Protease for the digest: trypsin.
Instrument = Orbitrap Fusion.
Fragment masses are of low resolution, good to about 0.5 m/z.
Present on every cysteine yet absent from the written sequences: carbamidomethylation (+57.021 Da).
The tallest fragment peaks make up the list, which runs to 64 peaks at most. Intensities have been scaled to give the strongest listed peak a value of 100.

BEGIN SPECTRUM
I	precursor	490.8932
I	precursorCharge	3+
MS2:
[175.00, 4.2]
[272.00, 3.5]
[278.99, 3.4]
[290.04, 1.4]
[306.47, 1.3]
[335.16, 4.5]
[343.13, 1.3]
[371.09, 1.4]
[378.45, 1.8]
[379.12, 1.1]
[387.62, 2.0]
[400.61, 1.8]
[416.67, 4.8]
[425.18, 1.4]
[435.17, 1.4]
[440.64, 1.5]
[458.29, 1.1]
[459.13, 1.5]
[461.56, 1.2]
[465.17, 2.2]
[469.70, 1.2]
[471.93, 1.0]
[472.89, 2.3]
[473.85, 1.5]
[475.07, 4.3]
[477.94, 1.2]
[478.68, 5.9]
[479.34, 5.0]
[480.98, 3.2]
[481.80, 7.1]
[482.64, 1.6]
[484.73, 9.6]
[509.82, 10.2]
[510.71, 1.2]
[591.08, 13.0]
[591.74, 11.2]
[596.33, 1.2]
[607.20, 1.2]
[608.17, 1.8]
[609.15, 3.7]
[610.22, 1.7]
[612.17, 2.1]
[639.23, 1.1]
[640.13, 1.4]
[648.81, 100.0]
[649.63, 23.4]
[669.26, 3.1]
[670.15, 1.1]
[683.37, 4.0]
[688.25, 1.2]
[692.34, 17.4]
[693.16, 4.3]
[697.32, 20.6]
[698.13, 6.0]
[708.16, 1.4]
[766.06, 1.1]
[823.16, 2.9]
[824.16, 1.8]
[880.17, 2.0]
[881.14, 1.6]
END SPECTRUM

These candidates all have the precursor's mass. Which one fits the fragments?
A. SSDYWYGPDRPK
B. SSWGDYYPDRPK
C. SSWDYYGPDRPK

Answer: A
Totals of matched b and y ions: 13 for A, 7 for B and 10 for C.

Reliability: 0.99
Ion assignments: b2+ (175.00); b3-H2O+ (272.00); y6++ (335.16); y7++ (416.67); b8++ (478.68); y8++ (509.82); y9++ (591.08); y5+ (612.17); y10++ (648.81); y6+ (669.26); y6+ isotope (670.15); y11-H2O++ (683.37); y11++ (692.34)